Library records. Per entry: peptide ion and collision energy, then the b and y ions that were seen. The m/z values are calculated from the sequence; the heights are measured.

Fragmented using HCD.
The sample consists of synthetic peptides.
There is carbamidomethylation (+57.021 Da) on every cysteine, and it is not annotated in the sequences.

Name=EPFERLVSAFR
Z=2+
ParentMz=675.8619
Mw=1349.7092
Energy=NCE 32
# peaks
• 611.341   100 y10(2+)
• 175.119   12 y1
• 424.759   7 y7(2+)
• 692.409   7 y6
• 480.257   7 y4
• 579.325   5 y5
• 1176.605   3 b10
• 562.814   2 y9(2+)
• 1029.536   2 b9
• 393.224   1 y3
• 322.187   1 y2
• 659.315   1 b5
• 871.467   1 b7
• 489.280   1 y8(2+)
• 227.103   1 b2
• 374.171   1 b3
• 958.499   1 b8
• 772.399   1 b6
• 848.510   1 y7
• 515.272   1 b9(2+)
• 503.214   1 b4
• 977.553   1 y8

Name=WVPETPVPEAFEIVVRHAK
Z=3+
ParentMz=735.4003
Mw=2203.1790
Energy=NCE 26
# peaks
• 960.023   100 y17(2+)
• 796.451   36 y14(2+)
• 846.975   27 y15(2+)
• 286.155   21 b2
• 698.391   10 y12(2+)
• 911.497   6 y16(2+)
• 1395.774   3 y12
• 709.447   2 y6
• 147.113   2 y1
• 610.378   1 y5
• 511.310   1 y4
• 1009.557   1 y18(2+)
• 747.925   1 y13(2+)
• 411.769   1 y7(2+)
• 355.209   1 y3

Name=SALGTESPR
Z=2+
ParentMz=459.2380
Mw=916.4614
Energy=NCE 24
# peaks
• 646.304   100 b7
• 646.315   100 y6
• 759.400   38 y7
• 159.076   32 b2
• 380.203   30 y7(2+)
• 589.294   27 y5
• 272.160   20 b3
• 488.246   16 y4
• 359.204   9 y3
• 329.182   5 b4
• 295.151   3 y5(2+)
• 415.722   3 y8(2+)
• 430.230   3 b5